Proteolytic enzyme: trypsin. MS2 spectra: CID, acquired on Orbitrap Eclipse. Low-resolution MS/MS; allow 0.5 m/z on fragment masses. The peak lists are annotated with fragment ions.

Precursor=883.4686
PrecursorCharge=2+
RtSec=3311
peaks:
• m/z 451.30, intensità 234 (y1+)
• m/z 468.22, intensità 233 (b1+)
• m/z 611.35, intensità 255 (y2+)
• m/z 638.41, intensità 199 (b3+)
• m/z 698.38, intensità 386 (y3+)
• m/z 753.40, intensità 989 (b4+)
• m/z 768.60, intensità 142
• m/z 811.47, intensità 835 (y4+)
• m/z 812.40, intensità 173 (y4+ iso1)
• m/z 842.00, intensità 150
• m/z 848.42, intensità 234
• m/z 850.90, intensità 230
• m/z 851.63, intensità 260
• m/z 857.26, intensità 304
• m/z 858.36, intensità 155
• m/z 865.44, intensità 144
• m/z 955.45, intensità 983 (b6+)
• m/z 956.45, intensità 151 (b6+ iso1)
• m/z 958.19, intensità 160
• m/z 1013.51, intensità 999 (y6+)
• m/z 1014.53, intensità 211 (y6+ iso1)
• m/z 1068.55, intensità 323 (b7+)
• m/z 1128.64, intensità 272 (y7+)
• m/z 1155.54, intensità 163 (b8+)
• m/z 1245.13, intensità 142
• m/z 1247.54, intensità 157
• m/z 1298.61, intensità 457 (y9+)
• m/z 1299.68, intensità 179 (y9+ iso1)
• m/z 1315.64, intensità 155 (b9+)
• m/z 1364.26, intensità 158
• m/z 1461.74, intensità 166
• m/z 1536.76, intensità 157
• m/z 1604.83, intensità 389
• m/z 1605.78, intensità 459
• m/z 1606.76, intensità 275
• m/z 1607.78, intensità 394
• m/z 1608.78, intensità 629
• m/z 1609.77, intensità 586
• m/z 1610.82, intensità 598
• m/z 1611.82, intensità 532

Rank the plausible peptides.
[TMTpro]-YGLDSDLSC[Carbamidomethyl]K[TMTpro]
Confidence: 0.99

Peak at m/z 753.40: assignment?
The m/z 753.40 peak is b4+, meaning the first 4 residues (YGLD), charge 1+.

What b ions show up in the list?
b1, b3, b4, b6, b7, b8 and b9.